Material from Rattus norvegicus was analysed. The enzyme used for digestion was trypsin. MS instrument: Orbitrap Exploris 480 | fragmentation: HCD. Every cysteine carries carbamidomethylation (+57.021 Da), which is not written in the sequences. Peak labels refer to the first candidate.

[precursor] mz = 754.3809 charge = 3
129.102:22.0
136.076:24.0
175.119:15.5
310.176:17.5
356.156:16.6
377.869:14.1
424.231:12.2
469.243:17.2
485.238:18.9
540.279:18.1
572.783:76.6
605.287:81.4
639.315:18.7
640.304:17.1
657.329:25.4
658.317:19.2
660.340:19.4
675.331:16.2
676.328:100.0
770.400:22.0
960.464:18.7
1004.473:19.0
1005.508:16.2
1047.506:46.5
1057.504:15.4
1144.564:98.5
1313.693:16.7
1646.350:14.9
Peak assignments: 605.287 is y7, 676.328 is y8 +A, 960.464 is y11 +GNL, 1047.506 is y12 +S, 1144.564 is y13 +P, 572.783 is y13++, 675.331 is b8, 1004.473 is b11 +ITD, 129.102 is y1-H2O, 658.317 is y8-H2O, 485.238 is b6-H2O, 657.329 is b8-H2O, 770.400 is b9-H2O, 356.156 is int. PSGN, 469.243 is int. PSGNL, 540.279 is int. PSGNLA
Possible sequences: {"SGVSTATAITDIPSGNLAGSGEAGK": 0.90}
Modified residues: none | Formula: C93H157N27O38 | Calculated mass: 2260.1183 Da | Mass error: +1.1 ppm | Intensity explained: 75% | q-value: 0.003 | Organism: Rattus norvegicus | Observed mass: 2260.121 Da